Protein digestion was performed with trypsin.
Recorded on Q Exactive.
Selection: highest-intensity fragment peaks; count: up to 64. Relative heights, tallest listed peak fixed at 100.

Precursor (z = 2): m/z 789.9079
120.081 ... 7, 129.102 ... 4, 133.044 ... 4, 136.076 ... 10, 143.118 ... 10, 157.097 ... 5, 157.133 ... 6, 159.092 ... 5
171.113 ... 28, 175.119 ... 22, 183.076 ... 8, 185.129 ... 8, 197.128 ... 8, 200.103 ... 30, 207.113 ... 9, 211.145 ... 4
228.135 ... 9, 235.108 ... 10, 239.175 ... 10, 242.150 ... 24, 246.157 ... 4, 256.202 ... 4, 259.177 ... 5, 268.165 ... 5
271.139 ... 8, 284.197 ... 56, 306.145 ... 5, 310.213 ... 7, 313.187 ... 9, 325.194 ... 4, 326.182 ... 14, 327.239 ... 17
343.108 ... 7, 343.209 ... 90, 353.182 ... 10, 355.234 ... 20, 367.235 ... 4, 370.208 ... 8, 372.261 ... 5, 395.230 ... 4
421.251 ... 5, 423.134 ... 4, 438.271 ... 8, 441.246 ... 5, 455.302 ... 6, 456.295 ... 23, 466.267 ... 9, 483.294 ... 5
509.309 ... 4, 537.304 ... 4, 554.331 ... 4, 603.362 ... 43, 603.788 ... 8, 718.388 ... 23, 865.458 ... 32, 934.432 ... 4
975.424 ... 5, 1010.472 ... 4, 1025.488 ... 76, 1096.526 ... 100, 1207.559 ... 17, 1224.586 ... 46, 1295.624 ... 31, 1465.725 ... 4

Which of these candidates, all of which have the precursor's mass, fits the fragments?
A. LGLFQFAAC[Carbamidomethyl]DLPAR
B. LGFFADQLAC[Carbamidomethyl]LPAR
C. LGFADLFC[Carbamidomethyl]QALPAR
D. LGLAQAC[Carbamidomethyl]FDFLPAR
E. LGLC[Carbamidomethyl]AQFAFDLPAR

Candidate D. Looking at matched b and y ions, we get 8 for A, 6 for B, 6 for C, 17 for D and 9 for E.

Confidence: 99%
Assignments:
mz,ion
175.119,y1
246.157,y2
343.209,y3
456.295,y4
603.362,y5
718.388,y6
865.458,y7
1025.488,y8
1096.526,y9
1224.586,y10
1295.624,y11
1465.725,y13
171.113,b2
284.197,b3
355.234,b4
483.294,b5
554.331,b6
326.182,y3-17
1207.559,y10-17
603.788,y10-18(2+)
466.267,b5-17
537.304,b6-17
143.118,a2
256.202,a3
327.239,a4
157.133,internal LA-28
185.129,internal LA
200.103,internal AQ
211.145,internal LP
242.150,internal GLA
271.139,internal AQA
313.187,internal LAQ
370.208,internal GLAQ
423.134,internal C[Carbamidomethyl]FD
120.081,imm(F)
133.044,imm(C(cam))